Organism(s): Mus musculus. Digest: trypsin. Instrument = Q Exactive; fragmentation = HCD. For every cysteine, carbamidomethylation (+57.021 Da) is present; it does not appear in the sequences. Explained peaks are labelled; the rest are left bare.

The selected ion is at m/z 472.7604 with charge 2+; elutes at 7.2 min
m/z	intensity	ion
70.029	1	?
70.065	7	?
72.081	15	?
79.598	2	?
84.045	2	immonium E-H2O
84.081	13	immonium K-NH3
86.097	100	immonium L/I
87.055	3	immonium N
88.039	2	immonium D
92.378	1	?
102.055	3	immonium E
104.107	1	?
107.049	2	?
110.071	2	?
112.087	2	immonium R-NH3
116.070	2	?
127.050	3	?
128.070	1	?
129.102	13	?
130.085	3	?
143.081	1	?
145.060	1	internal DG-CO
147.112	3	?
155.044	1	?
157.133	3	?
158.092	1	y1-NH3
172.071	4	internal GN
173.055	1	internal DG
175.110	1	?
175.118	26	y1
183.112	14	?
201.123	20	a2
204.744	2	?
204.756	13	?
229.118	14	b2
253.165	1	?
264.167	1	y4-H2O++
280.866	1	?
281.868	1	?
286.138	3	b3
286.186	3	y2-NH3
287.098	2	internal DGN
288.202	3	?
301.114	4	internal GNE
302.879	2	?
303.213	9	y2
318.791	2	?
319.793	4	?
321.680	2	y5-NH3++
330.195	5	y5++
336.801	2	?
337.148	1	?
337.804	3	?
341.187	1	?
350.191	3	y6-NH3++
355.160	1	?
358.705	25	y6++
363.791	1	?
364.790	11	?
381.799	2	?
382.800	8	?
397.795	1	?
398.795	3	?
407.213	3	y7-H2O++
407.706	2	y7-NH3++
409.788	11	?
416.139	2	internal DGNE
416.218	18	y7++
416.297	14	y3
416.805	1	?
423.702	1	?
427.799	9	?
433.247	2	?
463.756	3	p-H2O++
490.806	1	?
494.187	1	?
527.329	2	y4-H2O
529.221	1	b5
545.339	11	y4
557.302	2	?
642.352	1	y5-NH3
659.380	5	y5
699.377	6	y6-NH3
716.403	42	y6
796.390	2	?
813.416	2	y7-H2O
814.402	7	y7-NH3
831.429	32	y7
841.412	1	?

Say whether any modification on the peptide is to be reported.
No reportable modification.

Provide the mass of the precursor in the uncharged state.
943.506 Da, from (m/z − 1.00728) × 2.

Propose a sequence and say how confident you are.
LDGNEIKR
Reliability: near certain, 99%

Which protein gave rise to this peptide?
Fibromodulin (Fmod, P50608), residues 350 to 357.